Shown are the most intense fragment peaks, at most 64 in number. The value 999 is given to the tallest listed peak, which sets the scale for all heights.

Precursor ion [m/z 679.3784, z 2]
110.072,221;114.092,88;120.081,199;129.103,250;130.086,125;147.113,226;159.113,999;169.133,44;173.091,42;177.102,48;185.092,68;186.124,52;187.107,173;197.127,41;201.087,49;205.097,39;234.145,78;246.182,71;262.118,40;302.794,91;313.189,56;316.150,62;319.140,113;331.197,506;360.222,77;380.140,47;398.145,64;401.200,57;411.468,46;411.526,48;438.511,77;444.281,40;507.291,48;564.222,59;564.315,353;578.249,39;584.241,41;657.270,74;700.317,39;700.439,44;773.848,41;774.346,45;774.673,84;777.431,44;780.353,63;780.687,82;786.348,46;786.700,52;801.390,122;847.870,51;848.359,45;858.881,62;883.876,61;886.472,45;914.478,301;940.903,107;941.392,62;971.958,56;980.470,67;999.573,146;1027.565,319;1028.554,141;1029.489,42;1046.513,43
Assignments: 147.113 (y1) | 234.145 (y2) | 331.197 (y3) | 444.281 (y4) | 999.573 (y9) | 801.390 (b7) | 401.200 (b7^2) | 914.478 (b8) | 1027.565 (b9) | 129.103 (y1-18) | 130.086 (y1-17) | 313.189 (y3-18)
Suggested sequence: RVCEEIAIIPSK
Certainty: 0.99
Runners-up: -
Formula: C59H104N16O18S | Theoretical neutral mass: 1356.7435 Da | Bond coverage: 6 of 11 | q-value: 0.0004 | Protein: Small ribosomal subunit protein eS17 (Rps17, P63276) | Position in protein: 33-44 | Taxon: Mus musculus

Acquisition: The specimen is from Mus musculus. The sample: strain: NRAS-mutated mouse melanoma cells; material: cultured melanoma cells; medium: HAM F-12 with 10% fetal bovine serum; extract: anti-ARAF immunoprecipitation, on-bead tryptic digest. Proteins were digested with trypsin. Fragment spectra were generated by HCD and measured on Q Exactive HF-X.